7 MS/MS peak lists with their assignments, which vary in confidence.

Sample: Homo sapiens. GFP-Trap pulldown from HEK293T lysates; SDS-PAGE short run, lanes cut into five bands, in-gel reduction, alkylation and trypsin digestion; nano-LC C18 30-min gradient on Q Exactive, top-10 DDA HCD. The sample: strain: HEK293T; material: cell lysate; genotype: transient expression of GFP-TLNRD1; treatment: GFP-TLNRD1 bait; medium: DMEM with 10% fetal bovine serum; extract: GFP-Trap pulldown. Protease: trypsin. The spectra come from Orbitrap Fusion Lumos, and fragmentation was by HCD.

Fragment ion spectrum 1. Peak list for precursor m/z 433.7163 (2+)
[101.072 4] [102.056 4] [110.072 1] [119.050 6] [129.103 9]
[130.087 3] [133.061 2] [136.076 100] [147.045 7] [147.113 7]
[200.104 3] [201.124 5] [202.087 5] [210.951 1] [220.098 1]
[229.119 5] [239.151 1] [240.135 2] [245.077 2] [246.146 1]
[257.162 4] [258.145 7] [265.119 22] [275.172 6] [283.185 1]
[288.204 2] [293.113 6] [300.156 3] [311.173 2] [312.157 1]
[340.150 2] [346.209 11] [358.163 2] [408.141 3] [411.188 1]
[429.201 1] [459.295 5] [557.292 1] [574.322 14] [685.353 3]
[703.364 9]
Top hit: YEDIAQK
ID confidence: 99%
Error: -0.1 ppm
Backbone bonds with an ion: 6 of 6
Observed mass: 865.418 Da
Specificity: one end was not made by the enzyme
Explained peaks:
[101.072 4] [Imm-Q] [102.056 4] [Imm-E] [110.072 1] [unassigned] [119.050 6] [unassigned] [129.103 9] [y1-H2O]
[130.087 3] [y1-NH3] [133.061 2] [unassigned] [136.076 100] [Imm-Y] [147.045 7] [unassigned] [147.113 7] [y1]
[200.104 3] [int(AQ)] [201.124 5] [int(DI-CO)] [202.087 5] [unassigned] [210.951 1] [unassigned] [220.098 1] [unassigned]
[229.119 5] [int(DI)] [239.151 1] [unassigned] [240.135 2] [unassigned] [245.077 2] [int(ED)] [246.146 1] [unassigned]
[257.162 4] [y2-H2O] [258.145 7] [y2-NH3] [265.119 22] [a2] [275.172 6] [y2] [283.185 1] [unassigned]
[288.204 2] [unassigned] [293.113 6] [b2] [300.156 3] [int(DIA)] [311.173 2] [unassigned] [312.157 1] [unassigned]
[340.150 2] [int(EDI-H2O)] [346.209 11] [y3] [358.163 2] [int(EDI)] [408.141 3] [b3] [411.188 1] [unassigned]
[429.201 1] [int(EDIA)] [459.295 5] [y4] [557.292 1] [y5-NH3] [574.322 14] [y5] [685.353 3] [y6-H2O]
[703.364 9] [y6]

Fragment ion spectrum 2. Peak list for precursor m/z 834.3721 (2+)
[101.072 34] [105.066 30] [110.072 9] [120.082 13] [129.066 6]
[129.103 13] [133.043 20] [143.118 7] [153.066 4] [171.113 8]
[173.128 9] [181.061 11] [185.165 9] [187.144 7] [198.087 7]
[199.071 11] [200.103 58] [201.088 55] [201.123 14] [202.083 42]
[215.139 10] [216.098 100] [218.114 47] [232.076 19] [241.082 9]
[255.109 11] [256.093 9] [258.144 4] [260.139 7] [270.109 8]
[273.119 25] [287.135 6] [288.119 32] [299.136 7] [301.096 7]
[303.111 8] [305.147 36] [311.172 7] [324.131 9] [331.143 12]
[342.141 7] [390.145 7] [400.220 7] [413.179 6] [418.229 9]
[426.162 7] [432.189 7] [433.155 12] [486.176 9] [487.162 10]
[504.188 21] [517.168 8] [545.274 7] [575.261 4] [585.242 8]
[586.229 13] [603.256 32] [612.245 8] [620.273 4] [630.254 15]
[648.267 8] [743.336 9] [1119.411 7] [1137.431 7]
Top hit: NSAC(+57.02)AVSEGC(+57.02)TLLSQA
ID confidence: 99%
Error: +0.3 ppm
Backbone bonds with an ion: 9 of 15
Observed mass: 1666.730 Da
Specificity: one end was not made by the enzyme
Explained peaks:
[101.072 34] [Imm-Q] [105.066 30] [unassigned] [110.072 9] [unassigned] [120.082 13] [unassigned] [129.066 6] [unassigned]
[129.103 13] [unassigned] [133.043 20] [Imm-C(cam)] [143.118 7] [int(AV-CO)] [153.066 4] [unassigned] [171.113 8] [int(AV)]
[173.128 9] [int(LS-CO)] [181.061 11] [unassigned] [185.165 9] [unassigned] [187.144 7] [int(TL-CO)] [198.087 7] [int(SQ-H2O)]
[199.071 11] [unassigned] [200.103 58] [y2-H2O] [201.088 55] [y2-NH3] [201.123 14] [int(LS)] [202.083 42] [b2]
[215.139 10] [int(TL)] [216.098 100] [int(SQ)] [218.114 47] [y2] [232.076 19] [int(AC(+57.02))] [241.082 9] [unassigned]
[255.109 11] [b3-H2O] [256.093 9] [b3-NH3] [258.144 4] [int(AVS)] [260.139 7] [unassigned] [270.109 8] [unassigned]
[273.119 25] [b3] [287.135 6] [y3-H2O] [288.119 32] [y3-NH3] [299.136 7] [unassigned] [301.096 7] [unassigned]
[303.111 8] [int(AC(+57.02)A)] [305.147 36] [y3] [311.172 7] [unassigned] [324.131 9] [unassigned] [331.143 12] [int(C(+57.02)AV)]
[342.141 7] [unassigned] [390.145 7] [int(SAC(+57.02)A)] [400.220 7] [y4-H2O] [413.179 6] [unassigned] [418.229 9] [y4]
[426.162 7] [unassigned] [432.189 7] [int(GC(+57.02)TL)] [433.155 12] [b4] [486.176 9] [b5-H2O] [487.162 10] [b5-NH3]
[504.188 21] [b5] [517.168 8] [unassigned] [545.274 7] [unassigned] [575.261 4] [a6] [585.242 8] [b6-H2O]
[586.229 13] [b6-NH3] [603.256 32] [b6] [612.245 8] [unassigned] [620.273 4] [unassigned] [630.254 15] [unassigned]
[648.267 8] [unassigned] [743.336 9] [unassigned] [1119.411 7] [b11-H2O] [1137.431 7] [b11]

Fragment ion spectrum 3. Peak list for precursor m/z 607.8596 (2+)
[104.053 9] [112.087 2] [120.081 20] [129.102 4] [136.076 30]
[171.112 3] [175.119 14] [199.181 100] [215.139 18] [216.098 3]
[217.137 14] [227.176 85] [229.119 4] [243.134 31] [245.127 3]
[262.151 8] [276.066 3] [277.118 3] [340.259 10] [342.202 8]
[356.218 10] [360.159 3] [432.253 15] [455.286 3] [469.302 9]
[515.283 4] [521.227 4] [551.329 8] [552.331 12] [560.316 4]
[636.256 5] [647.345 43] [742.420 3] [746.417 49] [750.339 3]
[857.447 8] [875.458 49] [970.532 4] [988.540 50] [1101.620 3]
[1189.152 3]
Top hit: LLLEVSQGLSR
ID confidence: 99%
Error: +1.3 ppm
Backbone bonds with an ion: 9 of 10
Observed mass: 1213.705 Da
Specificity: one end was not made by the enzyme
Explained peaks:
[104.053 9] [unassigned] [112.087 2] [Imm-R-NH3] [120.081 20] [unassigned] [129.102 4] [unassigned] [136.076 30] [unassigned]
[171.112 3] [int(GL)] [175.119 14] [y1] [199.181 100] [a2] [215.139 18] [int(LE-CO)] [216.098 3] [int(SQ)]
[217.137 14] [unassigned] [227.176 85] [b2] [229.119 4] [int(EV)] [243.134 31] [int(LE)] [245.127 3] [y2-NH3]
[262.151 8] [y2] [276.066 3] [unassigned] [277.118 3] [unassigned] [340.259 10] [b3] [342.202 8] [int(LEV)]
[356.218 10] [int(LLE)] [360.159 3] [unassigned] [432.253 15] [y4] [455.286 3] [int(LLEV)] [469.302 9] [b4]
[515.283 4] [unassigned] [521.227 4] [unassigned] [551.329 8] [unassigned] [552.331 12] [unassigned] [560.316 4] [y5]
[636.256 5] [unassigned] [647.345 43] [y6] [742.420 3] [unassigned] [746.417 49] [y7] [750.339 3] [unassigned]
[857.447 8] [y8-H2O] [875.458 49] [y8] [970.532 4] [y9-H2O] [988.540 50] [y9] [1101.620 3] [y10]
[1189.152 3] [unassigned]

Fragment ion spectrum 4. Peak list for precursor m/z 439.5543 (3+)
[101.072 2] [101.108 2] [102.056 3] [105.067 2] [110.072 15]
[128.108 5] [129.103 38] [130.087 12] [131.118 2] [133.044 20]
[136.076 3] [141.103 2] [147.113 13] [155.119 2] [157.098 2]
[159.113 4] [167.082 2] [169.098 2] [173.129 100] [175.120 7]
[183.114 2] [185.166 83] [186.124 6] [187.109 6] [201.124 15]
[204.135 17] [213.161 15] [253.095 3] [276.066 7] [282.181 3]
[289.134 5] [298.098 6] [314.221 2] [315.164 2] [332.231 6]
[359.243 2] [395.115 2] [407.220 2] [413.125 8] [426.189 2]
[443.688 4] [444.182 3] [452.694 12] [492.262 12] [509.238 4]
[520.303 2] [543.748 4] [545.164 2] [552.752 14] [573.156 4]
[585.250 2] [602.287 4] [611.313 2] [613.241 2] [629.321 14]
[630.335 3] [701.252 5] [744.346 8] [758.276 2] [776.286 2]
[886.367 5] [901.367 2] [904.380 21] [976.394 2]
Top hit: LVSVC(+71.04)DHC(+57.02)KGK
ID confidence: 75%
Observed mass: 1315.641 Da
Explained peaks:
[101.072 2] [unassigned] [101.108 2] [Imm-K] [102.056 3] [unassigned] [105.067 2] [unassigned] [110.072 15] [Imm-H]
[128.108 5] [unassigned] [129.103 38] [y1-H2O] [130.087 12] [y1-NH3] [131.118 2] [unassigned] [133.044 20] [Imm-C(cam)]
[136.076 3] [unassigned] [141.103 2] [unassigned] [147.113 13] [y1] [155.119 2] [unassigned] [157.098 2] [unassigned]
[159.113 4] [unassigned] [167.082 2] [unassigned] [169.098 2] [unassigned] [173.129 100] [unassigned] [175.120 7] [unassigned]
[183.114 2] [unassigned] [185.166 83] [a2] [186.124 6] [y2-H2O] [187.109 6] [y2-NH3] [201.124 15] [unassigned]
[204.135 17] [y2] [213.161 15] [b2] [253.095 3] [int(DH)] [276.066 7] [unassigned] [282.181 3] [b3-H2O]
[289.134 5] [int(C(+57.02)K)] [298.098 6] [int(HC(+57.02))] [314.221 2] [y3-H2O] [315.164 2] [y5++] [332.231 6] [y3]
[359.243 2] [unassigned] [395.115 2] [unassigned] [407.220 2] [unassigned] [413.125 8] [int(DHC(+57.02))] [426.189 2] [unassigned]
[443.688 4] [unassigned] [444.182 3] [unassigned] [452.694 12] [unassigned] [492.262 12] [y4] [509.238 4] [y8++]
[520.303 2] [unassigned] [543.748 4] [y9-H2O++] [545.164 2] [unassigned] [552.752 14] [y9++] [573.156 4] [unassigned]
[585.250 2] [unassigned] [602.287 4] [y10++] [611.313 2] [unassigned] [613.241 2] [unassigned] [629.321 14] [y5]
[630.335 3] [unassigned] [701.252 5] [unassigned] [744.346 8] [y6] [758.276 2] [unassigned] [776.286 2] [unassigned]
[886.367 5] [unassigned] [901.367 2] [y7-NH3] [904.380 21] [unassigned] [976.394 2] [unassigned]

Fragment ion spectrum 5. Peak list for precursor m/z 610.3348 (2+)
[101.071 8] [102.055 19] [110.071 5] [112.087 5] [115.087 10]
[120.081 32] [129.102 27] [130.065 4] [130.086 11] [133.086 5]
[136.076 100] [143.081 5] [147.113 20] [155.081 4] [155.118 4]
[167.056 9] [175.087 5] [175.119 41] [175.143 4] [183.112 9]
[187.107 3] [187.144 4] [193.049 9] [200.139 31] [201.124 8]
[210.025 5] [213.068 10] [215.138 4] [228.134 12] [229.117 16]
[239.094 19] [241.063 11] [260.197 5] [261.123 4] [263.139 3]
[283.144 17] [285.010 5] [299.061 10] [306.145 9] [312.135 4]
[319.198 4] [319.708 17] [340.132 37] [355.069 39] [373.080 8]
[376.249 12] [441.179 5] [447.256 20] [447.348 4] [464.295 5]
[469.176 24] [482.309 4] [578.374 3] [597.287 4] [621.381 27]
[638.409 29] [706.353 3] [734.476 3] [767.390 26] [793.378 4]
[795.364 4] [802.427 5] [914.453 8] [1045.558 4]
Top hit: C(+39.99)PVEIPPIRR
ID confidence: 60%
Observed mass: 1218.655 Da
Explained peaks:
[101.071 8] [unassigned] [102.055 19] [Imm-E] [110.071 5] [unassigned] [112.087 5] [Imm-R-NH3] [115.087 10] [unassigned]
[120.081 32] [unassigned] [129.102 27] [unassigned] [130.065 4] [unassigned] [130.086 11] [unassigned] [133.086 5] [unassigned]
[136.076 100] [unassigned] [143.081 5] [unassigned] [147.113 20] [unassigned] [155.081 4] [unassigned] [155.118 4] [unassigned]
[167.056 9] [unassigned] [175.087 5] [unassigned] [175.119 41] [y1] [175.143 4] [unassigned] [183.112 9] [unassigned]
[187.107 3] [unassigned] [187.144 4] [unassigned] [193.049 9] [unassigned] [200.139 31] [unassigned] [201.124 8] [unassigned]
[210.025 5] [unassigned] [213.068 10] [a2] [215.138 4] [unassigned] [228.134 12] [unassigned] [229.117 16] [unassigned]
[239.094 19] [unassigned] [241.063 11] [b2] [260.197 5] [unassigned] [261.123 4] [unassigned] [263.139 3] [unassigned]
[283.144 17] [unassigned] [285.010 5] [unassigned] [299.061 10] [unassigned] [306.145 9] [unassigned] [312.135 4] [a3]
[319.198 4] [unassigned] [319.708 17] [y5++] [340.132 37] [b3] [355.069 39] [unassigned] [373.080 8] [unassigned]
[376.249 12] [y6++] [441.179 5] [a4] [447.256 20] [unassigned] [447.348 4] [unassigned] [464.295 5] [int(PPIR)]
[469.176 24] [b4] [482.309 4] [unassigned] [578.374 3] [unassigned] [597.287 4] [unassigned] [621.381 27] [y5-NH3]
[638.409 29] [y5] [706.353 3] [unassigned] [734.476 3] [unassigned] [767.390 26] [unassigned] [793.378 4] [unassigned]
[795.364 4] [unassigned] [802.427 5] [unassigned] [914.453 8] [unassigned] [1045.558 4] [b9]

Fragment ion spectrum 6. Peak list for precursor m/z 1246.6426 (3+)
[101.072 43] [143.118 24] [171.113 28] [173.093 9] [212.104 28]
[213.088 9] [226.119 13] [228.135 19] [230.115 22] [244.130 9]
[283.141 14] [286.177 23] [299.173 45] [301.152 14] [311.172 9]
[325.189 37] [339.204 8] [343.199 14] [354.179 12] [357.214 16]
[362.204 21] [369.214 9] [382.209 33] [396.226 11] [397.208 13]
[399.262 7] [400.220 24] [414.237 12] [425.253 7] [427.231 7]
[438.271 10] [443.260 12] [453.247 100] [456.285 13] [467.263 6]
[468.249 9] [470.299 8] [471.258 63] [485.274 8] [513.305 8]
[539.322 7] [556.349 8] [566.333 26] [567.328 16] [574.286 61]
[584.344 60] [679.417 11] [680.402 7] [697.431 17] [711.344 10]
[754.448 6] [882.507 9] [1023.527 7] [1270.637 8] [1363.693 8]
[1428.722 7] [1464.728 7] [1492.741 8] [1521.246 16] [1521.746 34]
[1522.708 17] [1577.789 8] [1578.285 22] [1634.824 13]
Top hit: AVQTAILGGAM(+15.99)SVVSAC(+57.02)VLLTQC(+57.02)LR(+14.02)DLAQHPDGGAK
ID confidence: 15%
Alternative assignments: AVQTAILGGAM(+15.99)SVVSAC(+57.02)VLLTQC(+57.02)LRD(+14.02)LAQHPDGGAK - 5%; AVQTAILGGAM(+15.99)SVVSAC(+57.02)VLLTQC(+57.02)LRDLAQHPD(+14.02)GGAK - 5%; AVQTAILGGAM(+15.99)SVVSAC(+57.02)VLLTQC(+57.02)LRDLAQHPDGGAK(+14.02) - 5%
Observed mass: 3736.906 Da
Explained peaks (top candidate):
[101.072 43] [Imm-Q] [143.118 24] [a2] [171.113 28] [b2] [173.093 9] [int(TA)] [212.104 28] [int(QT-H2O)]
[213.088 9] [int(PD)] [226.119 13] [unassigned] [228.135 19] [int(VQ)] [230.115 22] [int(QT)] [244.130 9] [unassigned]
[283.141 14] [int(QTA-H2O)] [286.177 23] [int(TAI)] [299.173 45] [b3] [301.152 14] [int(QTA)] [311.172 9] [unassigned]
[325.189 37] [int(LTQ-H2O)] [339.204 8] [unassigned] [343.199 14] [int(LTQ)] [354.179 12] [unassigned] [357.214 16] [int(VVSA)]
[362.204 21] [unassigned] [369.214 9] [unassigned] [382.209 33] [b4-H2O] [396.226 11] [unassigned] [397.208 13] [unassigned]
[399.262 7] [int(TAIL)] [400.220 24] [b4] [414.237 12] [int(QTAI)] [425.253 7] [unassigned] [427.231 7] [unassigned]
[438.271 10] [unassigned] [443.260 12] [a5] [453.247 100] [b5-H2O] [456.285 13] [int(LLTQ)] [467.263 6] [unassigned]
[468.249 9] [unassigned] [470.299 8] [unassigned] [471.258 63] [b5] [485.274 8] [unassigned] [513.305 8] [unassigned]
[539.322 7] [unassigned] [556.349 8] [a6] [566.333 26] [b6-H2O] [567.328 16] [unassigned] [574.286 61] [unassigned]
[584.344 60] [b6] [679.417 11] [b7-H2O] [680.402 7] [b7-NH3] [697.431 17] [b7] [711.344 10] [unassigned]
[754.448 6] [b8] [882.507 9] [b10] [1023.527 7] [unassigned] [1270.637 8] [unassigned] [1363.693 8] [unassigned]
[1428.722 7] [y26++] [1464.728 7] [unassigned] [1492.741 8] [y28++] [1521.246 16] [y29++] [1521.746 34] [y29++ 13C]
[1522.708 17] [unassigned] [1577.789 8] [y30++] [1578.285 22] [y30++ 13C] [1634.824 13] [unassigned]

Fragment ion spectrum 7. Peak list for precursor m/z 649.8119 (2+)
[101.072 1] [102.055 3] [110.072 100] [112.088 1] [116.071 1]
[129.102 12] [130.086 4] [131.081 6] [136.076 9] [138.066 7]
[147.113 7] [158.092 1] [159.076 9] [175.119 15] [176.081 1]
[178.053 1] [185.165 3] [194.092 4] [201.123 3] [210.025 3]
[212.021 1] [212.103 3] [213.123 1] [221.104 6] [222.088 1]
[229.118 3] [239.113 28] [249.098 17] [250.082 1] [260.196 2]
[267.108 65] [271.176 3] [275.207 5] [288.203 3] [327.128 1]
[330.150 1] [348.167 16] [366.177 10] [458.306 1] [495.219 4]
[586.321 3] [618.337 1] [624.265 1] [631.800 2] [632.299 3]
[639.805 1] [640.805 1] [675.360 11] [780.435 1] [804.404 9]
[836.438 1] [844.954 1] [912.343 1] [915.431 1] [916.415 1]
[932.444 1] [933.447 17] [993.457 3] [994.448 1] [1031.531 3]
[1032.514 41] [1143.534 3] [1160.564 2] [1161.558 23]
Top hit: HEVEQ(+0.98)GC(+57.02)AVLR
ID confidence: 99%
Error: +0.6 ppm
Backbone bonds with an ion: 10 of 10
Observed mass: 1297.609 Da
Explained peaks:
[101.072 1] [unassigned] [102.055 3] [Imm-E] [110.072 100] [Imm-H] [112.088 1] [Imm-R-NH3] [116.071 1] [unassigned]
[129.102 12] [unassigned] [130.086 4] [unassigned] [131.081 6] [unassigned] [136.076 9] [unassigned] [138.066 7] [unassigned]
[147.113 7] [unassigned] [158.092 1] [y1-NH3] [159.076 9] [unassigned] [175.119 15] [y1] [176.081 1] [unassigned]
[178.053 1] [unassigned] [185.165 3] [unassigned] [194.092 4] [unassigned] [201.123 3] [int(EV-CO)] [210.025 3] [unassigned]
[212.021 1] [unassigned] [212.103 3] [unassigned] [213.123 1] [unassigned] [221.104 6] [unassigned] [222.088 1] [unassigned]
[229.118 3] [int(EV)] [239.113 28] [a2] [249.098 17] [b2-H2O] [250.082 1] [unassigned] [260.196 2] [unassigned]
[267.108 65] [b2] [271.176 3] [y2-NH3] [275.207 5] [unassigned] [288.203 3] [y2] [327.128 1] [unassigned]
[330.150 1] [unassigned] [348.167 16] [b3-H2O] [366.177 10] [b3] [458.306 1] [y4] [495.219 4] [b4]
[586.321 3] [unassigned] [618.337 1] [y5] [624.265 1] [b5] [631.800 2] [unassigned] [632.299 3] [unassigned]
[639.805 1] [unassigned] [640.805 1] [p-H2O++] [675.360 11] [y6] [780.435 1] [unassigned] [804.404 9] [y7]
[836.438 1] [unassigned] [844.954 1] [unassigned] [912.343 1] [b8] [915.431 1] [y8-H2O] [916.415 1] [y8-NH3]
[932.444 1] [unassigned] [933.447 17] [y8] [993.457 3] [unassigned] [994.448 1] [unassigned] [1031.531 3] [unassigned]
[1032.514 41] [y9] [1143.534 3] [y10-H2O] [1160.564 2] [unassigned] [1161.558 23] [y10]